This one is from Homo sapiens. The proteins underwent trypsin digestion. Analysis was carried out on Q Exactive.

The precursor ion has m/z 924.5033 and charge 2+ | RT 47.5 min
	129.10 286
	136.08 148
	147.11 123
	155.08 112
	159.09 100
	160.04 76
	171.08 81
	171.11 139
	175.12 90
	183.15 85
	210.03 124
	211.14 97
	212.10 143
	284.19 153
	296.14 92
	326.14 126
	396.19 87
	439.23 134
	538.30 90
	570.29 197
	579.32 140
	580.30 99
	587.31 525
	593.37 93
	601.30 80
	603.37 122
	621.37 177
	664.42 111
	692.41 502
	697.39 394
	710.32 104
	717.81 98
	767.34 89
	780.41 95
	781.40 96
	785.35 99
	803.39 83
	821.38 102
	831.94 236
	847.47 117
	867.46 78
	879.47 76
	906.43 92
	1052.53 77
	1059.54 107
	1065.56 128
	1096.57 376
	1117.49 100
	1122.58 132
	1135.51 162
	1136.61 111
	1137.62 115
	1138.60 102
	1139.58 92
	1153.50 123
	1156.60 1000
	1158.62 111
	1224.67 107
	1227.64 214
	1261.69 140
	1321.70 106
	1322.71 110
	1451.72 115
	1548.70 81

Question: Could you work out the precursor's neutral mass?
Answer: First m/z − 1.00728, then × 2: 1846.992 Da.

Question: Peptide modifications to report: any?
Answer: No, nothing to report.

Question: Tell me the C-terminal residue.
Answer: Lysine, symbol K.

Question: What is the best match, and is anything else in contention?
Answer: {"VALLSHAPPDFLPNTQK": 0.99}

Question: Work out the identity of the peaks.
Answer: 1156.60 [y(10)] | 587.31 [y(5)] | 692.41 [b(7)] | 129.10 [y(1)-H2O] | 1227.64 [y(11)] | 570.29 [y(5)-NH3] | 621.37 [b(6)] | 284.19 [b(3)] | 1261.69 [b(12)] | 171.11 [b(2)] | 147.11 [y(1)] | 603.37 [b(6)-H2O] | 847.47 [y(7)] | 1451.72 [y(13)] | 664.42 [a(7)] | 1059.54 [y(9)] | 1138.60 [y(10)-H2O] | 593.37 [a(6)] | 1139.58 [y(10)-NH3] | 296.14 [internal SHA]

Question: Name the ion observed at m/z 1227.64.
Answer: Assignment for m/z 1227.64: y(11), i.e. the last 11 residues (APPDFLPNTQK), charge 1+.

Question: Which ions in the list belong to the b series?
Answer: b2, b3, b6, b7 and b12.